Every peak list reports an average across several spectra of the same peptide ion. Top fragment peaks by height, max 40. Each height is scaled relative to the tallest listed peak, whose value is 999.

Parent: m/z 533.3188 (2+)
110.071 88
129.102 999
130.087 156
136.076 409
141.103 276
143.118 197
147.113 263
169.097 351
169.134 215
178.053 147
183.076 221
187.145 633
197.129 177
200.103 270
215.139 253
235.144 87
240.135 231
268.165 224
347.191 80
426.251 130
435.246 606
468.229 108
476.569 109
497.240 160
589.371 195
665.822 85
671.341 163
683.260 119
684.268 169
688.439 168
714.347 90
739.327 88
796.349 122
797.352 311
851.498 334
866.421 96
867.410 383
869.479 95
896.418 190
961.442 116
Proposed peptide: TLYVSVKQK
Confidence in the match: very high, 99%
Mods: none
Calculated mass: 1064.6230 Da
Explained intensity: 41%
Cleavages seen: 4 of 8
Source protein: Uncharacterized protein YncE (yncE, P76116)
Position in protein: 327-335
Residues whose order the peaks leave open: T1-L2, S5-Q8
Fragment matches:
147.113,y1
589.371,y5
688.439,y6
851.498,y7
426.251,y7 2+
215.139,b2
129.102,y1-H2O
130.087,y1-NH3
197.129,b2-H2O
187.145,a2
136.076,immonium Y

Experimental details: Sampled organism(s): Escherichia coli. Which fragmentation method? HCD.